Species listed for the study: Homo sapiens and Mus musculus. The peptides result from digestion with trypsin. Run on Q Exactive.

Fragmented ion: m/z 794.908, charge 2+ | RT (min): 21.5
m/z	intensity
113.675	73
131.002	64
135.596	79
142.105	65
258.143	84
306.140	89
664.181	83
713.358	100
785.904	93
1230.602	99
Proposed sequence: EKTPDEKKDEIEK
Est. probability: 60%
Fragment matches: [(258.14, "b2"), (785.90, "prec-H2O++"), (1230.60, "y10")]